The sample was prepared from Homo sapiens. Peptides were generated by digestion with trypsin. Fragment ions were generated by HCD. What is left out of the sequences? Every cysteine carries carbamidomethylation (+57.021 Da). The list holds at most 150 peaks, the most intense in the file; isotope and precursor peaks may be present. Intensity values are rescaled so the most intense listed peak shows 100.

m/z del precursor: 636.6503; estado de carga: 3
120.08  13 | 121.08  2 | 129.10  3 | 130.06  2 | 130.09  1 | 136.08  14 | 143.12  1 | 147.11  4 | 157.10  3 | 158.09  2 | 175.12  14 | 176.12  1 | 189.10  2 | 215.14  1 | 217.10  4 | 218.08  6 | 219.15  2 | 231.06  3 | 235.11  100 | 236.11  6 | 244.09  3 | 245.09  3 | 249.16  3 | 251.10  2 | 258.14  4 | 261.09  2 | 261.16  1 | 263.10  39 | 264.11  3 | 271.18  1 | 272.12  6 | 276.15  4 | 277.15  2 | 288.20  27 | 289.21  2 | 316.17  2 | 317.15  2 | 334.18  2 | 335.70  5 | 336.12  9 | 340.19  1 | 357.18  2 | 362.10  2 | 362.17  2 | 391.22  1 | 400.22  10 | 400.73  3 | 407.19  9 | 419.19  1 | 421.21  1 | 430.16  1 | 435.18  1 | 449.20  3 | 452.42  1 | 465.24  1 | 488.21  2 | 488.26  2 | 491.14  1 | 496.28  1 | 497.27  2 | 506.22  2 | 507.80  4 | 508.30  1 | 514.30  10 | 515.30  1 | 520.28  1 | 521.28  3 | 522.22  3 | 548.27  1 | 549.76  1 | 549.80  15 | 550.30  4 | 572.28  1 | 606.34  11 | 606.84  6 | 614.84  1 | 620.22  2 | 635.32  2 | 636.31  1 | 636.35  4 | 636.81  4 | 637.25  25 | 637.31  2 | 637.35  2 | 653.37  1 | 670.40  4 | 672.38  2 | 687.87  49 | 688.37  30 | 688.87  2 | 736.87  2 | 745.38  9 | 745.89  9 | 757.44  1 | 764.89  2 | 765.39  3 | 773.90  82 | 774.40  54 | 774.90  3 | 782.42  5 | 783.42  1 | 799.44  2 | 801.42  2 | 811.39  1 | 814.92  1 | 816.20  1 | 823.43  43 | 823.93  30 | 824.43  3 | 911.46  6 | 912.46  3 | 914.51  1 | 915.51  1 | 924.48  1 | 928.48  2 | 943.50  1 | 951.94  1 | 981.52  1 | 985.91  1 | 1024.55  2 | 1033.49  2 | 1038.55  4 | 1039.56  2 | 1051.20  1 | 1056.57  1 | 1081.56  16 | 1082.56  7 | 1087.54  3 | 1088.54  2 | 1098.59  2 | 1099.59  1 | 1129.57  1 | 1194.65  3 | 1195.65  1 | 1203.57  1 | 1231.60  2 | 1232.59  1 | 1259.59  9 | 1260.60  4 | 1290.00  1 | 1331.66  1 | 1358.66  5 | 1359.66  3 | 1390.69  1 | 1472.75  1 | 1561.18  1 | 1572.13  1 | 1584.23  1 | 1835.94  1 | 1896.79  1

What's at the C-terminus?
The residue is arginine (R).

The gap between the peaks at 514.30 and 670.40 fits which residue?
Observed difference: 156.10. Matching residue: arginine (R). Residue mass: 156.10.

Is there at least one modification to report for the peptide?
The answer is yes: deamidation on N1.

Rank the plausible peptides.
#1 N[+0.9840]FVGDYLGLEERPELR - good, 90%

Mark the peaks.
m/z 235.11: a2
m/z 773.90: y13^2+
m/z 774.40: y13^2+ isotope
m/z 687.87: y11^2+
m/z 823.43: y14^2+
m/z 263.10: b2
m/z 823.93: y14^2+ isotope
m/z 688.37: y11^2+ isotope
m/z 288.20: y2
m/z 1081.56: y9-NH3
m/z 549.80: y9^2+
m/z 136.08: immonium Y
m/z 175.12: y1
m/z 120.08: immonium F
m/z 606.34: y10^2+
m/z 514.30: y4
m/z 400.22: y6^2+
m/z 745.89: y12^2+ isotope
m/z 336.12: int(GDY)
m/z 745.38: y12^2+
m/z 1082.56: y9-NH3 isotope
m/z 236.11: a2 isotope
m/z 911.46: y7-NH3
m/z 606.84: y10^2+ isotope
m/z 272.12: int(VGD)
m/z 335.70: y5^2+
m/z 782.42: y6-NH3
m/z 550.30: y9^2+ isotope
m/z 670.40: y5
m/z 249.16: int(YL-CO)
m/z 400.73: y6^2+ isotope
m/z 824.43: y14^2+ 2nd isotope
m/z 129.10: int(VG-CO)
m/z 264.11: b2 isotope
m/z 912.46: y7-NH3 isotope
m/z 774.90: y13^2+ 2nd isotope
m/z 1194.65: y10-NH3
m/z 157.10: int(VG)
m/z 521.28: y8^2+
m/z 245.09: b2-H2O
m/z 765.39: y13-H2O^2+ isotope
m/z 449.20: int(GDYL)
m/z 1098.59: y9
m/z 158.09: y1-NH3
m/z 289.21: y2 isotope
m/z 736.87: y12-NH3^2+
m/z 497.27: y4-NH3
m/z 764.89: y13-H2O^2+
m/z 799.44: y6
m/z 1024.55: y8-NH3
m/z 362.17: b3
m/z 277.15: int(YL)
m/z 688.87: y11^2+ 2nd isotope
m/z 334.18: a3
m/z 928.48: y7
m/z 121.08: immonium F isotope
m/z 653.37: y5-NH3
m/z 783.42: y6-NH3 isotope
m/z 435.18: int(VGDY)
m/z 1195.65: y10-NH3 isotope
m/z 814.92: y14-NH3^2+
m/z 419.19: b4
m/z 391.22: y6-H2O^2+
m/z 515.30: y4 isotope
m/z 1099.59: y9 isotope
m/z 340.19: int(PEL)
m/z 271.18: y2-NH3
m/z 496.28: y4-H2O
m/z 176.12: y1 isotope

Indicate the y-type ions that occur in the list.
y1, y2, y4, y5, y6, y7, y8, y9, y10, y11, y12, y13 and y14.

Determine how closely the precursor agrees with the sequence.
The calculated m/z is 636.6548, so the error is -7.0 ppm.

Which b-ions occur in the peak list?
b2, b3 and b4.